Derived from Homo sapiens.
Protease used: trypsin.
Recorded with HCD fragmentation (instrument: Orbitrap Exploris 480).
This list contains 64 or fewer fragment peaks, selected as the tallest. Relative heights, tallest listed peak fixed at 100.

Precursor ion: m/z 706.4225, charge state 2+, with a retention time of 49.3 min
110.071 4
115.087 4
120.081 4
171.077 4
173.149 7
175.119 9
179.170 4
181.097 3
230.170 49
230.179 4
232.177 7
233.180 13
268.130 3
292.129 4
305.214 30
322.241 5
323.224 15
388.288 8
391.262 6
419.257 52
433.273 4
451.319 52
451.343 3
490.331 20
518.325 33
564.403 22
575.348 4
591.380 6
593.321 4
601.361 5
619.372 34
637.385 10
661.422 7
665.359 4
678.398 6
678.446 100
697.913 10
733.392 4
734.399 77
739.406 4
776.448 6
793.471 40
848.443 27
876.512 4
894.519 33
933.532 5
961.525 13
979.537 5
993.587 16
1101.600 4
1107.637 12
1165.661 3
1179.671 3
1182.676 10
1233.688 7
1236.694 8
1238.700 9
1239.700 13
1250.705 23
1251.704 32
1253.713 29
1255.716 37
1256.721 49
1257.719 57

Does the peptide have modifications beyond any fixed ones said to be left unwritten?
Yes. Reportable: a TMTpro tag on the N-terminus, deamidation on N4 and a TMTpro tag on K7.

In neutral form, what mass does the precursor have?
That works out to 1410.830 Da: (m/z − 1.00728) × 2.

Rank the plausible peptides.
(+304.21)-NVTN(+0.98)NLK(+304.21)
Reliability: 0.99

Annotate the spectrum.
305.21 intact tag | 391.26 a1+ | 419.26 b1+ | 451.32 y1+ | 490.33 a2+ | 518.33 b2+ | 564.40 y2+ | 591.38 a3+ | 601.36 b3-H2O+ | 619.37 b3+ | 661.42 y3-NH3+ | 678.45 y3+ | 697.91 p-NH3++ | 734.40 b4+ | 776.45 y4-NH3+ | 793.47 y4+ | 848.44 b5+ | 876.51 y5-H2O+ | 894.52 y5+ | 933.53 a6+ | 961.53 b6+ | 993.59 y6+